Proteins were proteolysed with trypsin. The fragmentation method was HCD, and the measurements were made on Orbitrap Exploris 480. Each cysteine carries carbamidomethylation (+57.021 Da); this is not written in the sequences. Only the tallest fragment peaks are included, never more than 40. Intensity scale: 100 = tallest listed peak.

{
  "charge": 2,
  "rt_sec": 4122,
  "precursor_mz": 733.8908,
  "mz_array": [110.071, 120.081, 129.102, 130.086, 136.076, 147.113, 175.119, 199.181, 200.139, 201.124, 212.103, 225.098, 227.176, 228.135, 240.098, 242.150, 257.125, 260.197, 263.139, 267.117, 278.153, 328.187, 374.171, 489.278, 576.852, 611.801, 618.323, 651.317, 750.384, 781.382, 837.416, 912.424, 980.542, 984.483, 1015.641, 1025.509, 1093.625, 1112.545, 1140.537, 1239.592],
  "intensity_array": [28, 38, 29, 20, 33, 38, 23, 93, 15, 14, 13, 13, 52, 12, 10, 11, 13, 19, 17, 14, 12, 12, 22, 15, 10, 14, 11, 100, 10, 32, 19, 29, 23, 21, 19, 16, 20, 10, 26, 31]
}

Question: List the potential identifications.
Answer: ILQQFSVPFEMK 99%

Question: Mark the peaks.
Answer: 120.081 = imm(F) | 129.102 = y1-H2O | 130.086 = y1-NH3 | 147.113 = y1 | 199.181 = a2 | 227.176 = b2 | 242.150 = int(LQ) | 257.125 = int(QQ) | 278.153 = y2 | 374.171 = int(PFE) | 611.801 = y10-H2O(2+) | 651.317 = y5 | 750.384 = y6 | 837.416 = y7 | 984.483 = y8 | 1112.545 = y9